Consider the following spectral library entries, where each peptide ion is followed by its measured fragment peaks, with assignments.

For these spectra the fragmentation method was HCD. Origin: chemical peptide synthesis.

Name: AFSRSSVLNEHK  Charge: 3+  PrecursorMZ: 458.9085
1020.5138/12.7
984.4434/23.5
983.4390/9.7
873.4407/22.6
845.4543/8.9
818.4331/10.6
771.3637/11.6
744.3939/9.8
743.3720/8.1
740.3767/9.3
739.3882/9.9
735.3774/43.1 b(7)
707.3817/28.1 a(7)
658.2787/34.4
652.3408/66.4 y(11)++
643.8312/13.7 y(11)-NH3++
643.3384/15.8 y(11)-H2O++
640.3412/46.6 y(5)
638.2870/14.0
636.3094/39.0 b(6)
630.3451/12.6
622.3273/8.0 y(5)-H2O
618.2978/12.6 b(6)-H2O
608.3146/10.3 a(6)
602.2849/19.8
594.8044/12.1
588.2958/13.0
578.8066/100.0 y(10)++
578.3428/9.6
569.8015/28.6 y(10)-H2O++
565.2874/11.8
548.2443/31.3
547.7460/24.8
547.2473/17.4
531.2516/36.0
530.2184/12.1
527.2562/42.3 y(4)
514.7581/12.9
510.2274/9.1 y(4)-NH3
505.7548/9.5
494.2344/7.9 int(LNEH)
435.2316/11.8 y(11)+++
413.2143/9.3 y(3)
395.1980/8.5
393.2234/15.3
381.1502/8.6 int(NEH)
354.1953/24.5
345.1898/8.1
320.6735/9.6 y(5)++
284.1715/36.8 y(2)
266.1610/17.8 y(2)-H2O
244.1394/16.2 int(SR)
233.1285/26.5
219.1129/9.1 b(2)
191.1176/62.9 a(2)
181.0974/9.0
175.1188/16.6
156.0764/10.1
147.1126/14.8 y(1)
136.0758/31.1
130.0863/9.6 y(1)-NH3
129.1022/32.5 y(1)-H2O
120.0808/78.9 immonium F
110.0714/39.1 immonium H
Confidence: firm, 99%

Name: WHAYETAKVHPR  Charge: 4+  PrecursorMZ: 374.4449
707.4297/9.0 y(6)
694.3371/6.1
670.2639/5.0
636.3957/22.1 y(5)
558.2479/7.5 b(4)
541.2192/15.8
513.2224/16.5
511.2847/4.6
508.2990/68.7 y(4)
473.2422/5.0
469.2649/7.8 y(8)++
463.7419/6.7
460.2611/11.8 y(8)-H2O++
416.2061/8.1
409.2301/55.5 y(3)
404.7425/13.1 y(7)++
400.1618/4.6
395.1817/28.1 b(3)
378.1555/7.3
372.1656/4.5 int(HAY)
354.2199/18.2 y(6)++
354.1580/5.7
350.1625/14.0
324.1451/33.5 b(2)
318.7008/16.4 y(5)++
307.1767/5.5
307.1175/11.7
279.1310/6.0
272.1716/74.2 y(2)
265.6305/5.4
259.0928/5.2
257.1172/15.0
255.1441/12.0 y(2)-NH3
251.1505/11.0
237.1346/5.4 int(VH)
227.1025/8.7
224.1184/5.1
209.1035/13.0 int(HA)
207.1121/15.7
205.1194/6.7 y(3)++
201.0995/4.8
200.1395/12.2 int(AK)
199.1086/5.6
185.0919/4.9
183.1502/4.5
181.1082/5.6 int(HA-CO)
175.1189/48.1 y(1)
170.0599/23.0
166.0609/9.2
159.0917/39.3 immonium W
156.0769/7.5
147.1129/10.1
145.0969/8.6
143.1177/4.5
140.0704/4.5
136.5894/6.8 y(2)++
136.0757/52.6 immonium Y
132.0810/15.7
130.0860/8.3
130.0650/4.8
129.1023/100.0
120.0810/22.4
110.0713/51.4 immonium H
102.0548/8.1 immonium E
Confidence: firm, 99%